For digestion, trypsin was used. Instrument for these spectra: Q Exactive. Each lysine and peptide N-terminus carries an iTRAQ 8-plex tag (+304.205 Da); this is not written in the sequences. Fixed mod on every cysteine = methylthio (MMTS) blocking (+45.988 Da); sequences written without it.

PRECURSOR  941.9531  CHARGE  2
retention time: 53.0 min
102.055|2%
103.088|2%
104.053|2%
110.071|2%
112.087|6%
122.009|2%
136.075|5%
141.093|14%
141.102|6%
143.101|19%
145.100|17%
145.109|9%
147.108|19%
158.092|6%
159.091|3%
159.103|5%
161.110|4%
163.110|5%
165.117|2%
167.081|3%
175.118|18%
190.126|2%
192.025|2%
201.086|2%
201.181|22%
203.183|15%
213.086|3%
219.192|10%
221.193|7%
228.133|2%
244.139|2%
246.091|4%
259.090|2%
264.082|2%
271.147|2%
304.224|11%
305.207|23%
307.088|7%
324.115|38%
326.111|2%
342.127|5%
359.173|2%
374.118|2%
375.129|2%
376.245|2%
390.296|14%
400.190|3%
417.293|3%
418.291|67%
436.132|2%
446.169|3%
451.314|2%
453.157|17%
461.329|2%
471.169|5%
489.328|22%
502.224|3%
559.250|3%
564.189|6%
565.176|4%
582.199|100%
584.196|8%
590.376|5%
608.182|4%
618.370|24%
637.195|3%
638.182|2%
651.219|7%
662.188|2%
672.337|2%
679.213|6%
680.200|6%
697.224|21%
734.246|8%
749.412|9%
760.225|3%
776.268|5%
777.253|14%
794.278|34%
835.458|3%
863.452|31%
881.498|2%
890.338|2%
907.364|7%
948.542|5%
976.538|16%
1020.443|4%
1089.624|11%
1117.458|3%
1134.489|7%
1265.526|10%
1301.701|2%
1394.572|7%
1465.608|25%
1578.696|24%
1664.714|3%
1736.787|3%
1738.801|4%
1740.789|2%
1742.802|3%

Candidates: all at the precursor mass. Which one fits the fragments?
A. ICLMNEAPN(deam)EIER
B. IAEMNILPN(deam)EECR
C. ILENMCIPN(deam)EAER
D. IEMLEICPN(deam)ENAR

B - IAEMNILPN(deam)EECR. Matches among the b and y ions: 3 for A, 20 for B, 3 for C and 3 for D.

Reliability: 99%
Fragment ions: immonium E at 102.055 | immonium M at 104.053 | immonium R-NH3 at 112.087 | y_1-NH3 at 158.092 | y_1 at 175.118 | internal AE at 201.086 | internal PN(deam) at 213.086 | internal NI at 228.133 | internal MN at 246.091 | internal EE at 259.090 | y_2-NH3 at 307.088 | y_2 at 324.115 | internal PN(deam)E at 342.127 | internal MNI at 359.173 | internal N(deam)EE at 374.118 | internal EMN at 375.129 | a_1 at 390.296 | b_1 at 418.291 | y_3-NH3 at 436.132 | internal AEMN at 446.169 | y_3 at 453.157 | internal PN(deam)EE at 471.169 | b_2 at 489.328 | y_4-H2O at 564.189 | y_4-NH3 at 565.176 | y_4 at 582.199 | a_3 at 590.376 | b_3 at 618.370 | y_5-H2O at 679.213 | y_5-NH3 at 680.200 | y_5 at 697.224 | b_4 at 749.412 | y_6-H2O at 776.268 | y_6-NH3 at 777.253 | y_6 at 794.278 | a_5 at 835.458 | b_5 at 863.452 | y_7-NH3 at 890.338 | y_7 at 907.364 | a_6 at 948.542 | b_6 at 976.538 | y_8 at 1020.443 | b_7 at 1089.624 | y_9-NH3 at 1117.458 | y_9 at 1134.489 | y_10 at 1265.526 | b_9 at 1301.701 | y_11 at 1394.572 | y_12 at 1465.608